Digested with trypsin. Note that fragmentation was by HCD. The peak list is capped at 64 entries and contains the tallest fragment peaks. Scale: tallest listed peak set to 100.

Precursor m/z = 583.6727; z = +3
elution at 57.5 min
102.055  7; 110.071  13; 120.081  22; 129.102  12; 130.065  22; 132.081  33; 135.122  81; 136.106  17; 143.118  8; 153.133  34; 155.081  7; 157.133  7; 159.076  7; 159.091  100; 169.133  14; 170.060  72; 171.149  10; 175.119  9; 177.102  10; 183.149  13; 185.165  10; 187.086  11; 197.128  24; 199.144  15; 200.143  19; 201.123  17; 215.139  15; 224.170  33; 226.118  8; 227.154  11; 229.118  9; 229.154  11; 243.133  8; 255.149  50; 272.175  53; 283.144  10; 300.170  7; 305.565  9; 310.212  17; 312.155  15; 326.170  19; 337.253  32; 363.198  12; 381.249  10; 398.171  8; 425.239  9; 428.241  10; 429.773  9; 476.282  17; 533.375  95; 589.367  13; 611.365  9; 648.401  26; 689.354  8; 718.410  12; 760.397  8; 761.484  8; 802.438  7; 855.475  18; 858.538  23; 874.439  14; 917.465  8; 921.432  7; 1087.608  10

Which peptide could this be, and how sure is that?
1. WLDLK[Label:13C(6)]DNPLDPVLAK[Label:13C(6)], probability 0.99

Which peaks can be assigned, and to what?
- y1, 153.133
- y2, 224.170
- y3, 337.253
- y5, 533.375
- y6, 648.401
- y7, 761.484
- y7^2, 381.249
- y8, 858.538
- y8^2, 429.773
- y10, 1087.608
- y11^2, 611.365
- b2, 300.170
- y1-H2O, 135.122
- y1-NH3, 136.106
- b6-NH3, 760.397
- b7-NH3, 874.439
- a2, 272.175
- int PV-CO, 169.133
- int PV, 197.128
- int LD-CO, 201.123
- int LD, 229.118
- int PVL, 310.212
- int DPV, 312.155
- int PLD, 326.170
- int LDPV, 425.239
- imm W, 159.091

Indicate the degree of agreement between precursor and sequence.
Calc. m/z 583.6710, error +2.9 ppm.

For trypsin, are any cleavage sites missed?
Missed sites: 0.

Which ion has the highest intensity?
Peak m/z 159.091 -> imm W: the immonium ion of tryptophan.

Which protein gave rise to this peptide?
Leucine-rich repeat-containing protein 59 (Lrrc59, Q922Q8), residues 112 to 126.